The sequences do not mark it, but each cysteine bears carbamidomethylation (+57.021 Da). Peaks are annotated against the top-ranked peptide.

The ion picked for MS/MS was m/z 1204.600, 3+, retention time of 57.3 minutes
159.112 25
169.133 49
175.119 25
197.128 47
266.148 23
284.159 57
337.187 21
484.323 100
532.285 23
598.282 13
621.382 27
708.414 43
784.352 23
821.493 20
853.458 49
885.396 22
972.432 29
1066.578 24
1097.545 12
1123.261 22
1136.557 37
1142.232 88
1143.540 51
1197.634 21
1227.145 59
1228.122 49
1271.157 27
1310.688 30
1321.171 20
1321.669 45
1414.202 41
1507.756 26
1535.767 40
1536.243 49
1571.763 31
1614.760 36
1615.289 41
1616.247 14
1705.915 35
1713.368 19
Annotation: {"175.119": "y1", "484.323": "y4", "621.382": "y5", "708.414": "y6", "821.493": "y7", "1066.578": "y9", "1197.634": "y10", "1310.688": "y11", "1705.915": "y15", "853.458": "y15++", "1227.145": "y22++", "1321.171": "y24++", "1414.202": "y26++", "1535.767": "y29++", "1614.760": "y31++", "1142.232": "y33+++", "284.159": "b3", "266.148": "b3-H2O", "159.112": "a2", "169.133": "internal-VP-CO", "197.128": "internal-VP", "1321.669": "y24++ isotope"}
Best match: SVPVSAGGEGETSPYSLEASPLGQLMNMLSHPVIR selected as M+1 (prob. 90%)
Formula: C156H252N42O52S2 | Calculated monoisotopic mass: 3609.7807 Da | Matched intensity: 64% | Cleavages seen: 16 of 34 | Stretches of unproven order: S1-V2, S5-A6, G7-E9, G10-E11, T12-S13, P14-S20, P21-Q24, N27-M28, P32-I34

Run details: Biological source: Homo sapiens. The enzyme used for digestion was trypsin. The experiment used HCD for fragmentation.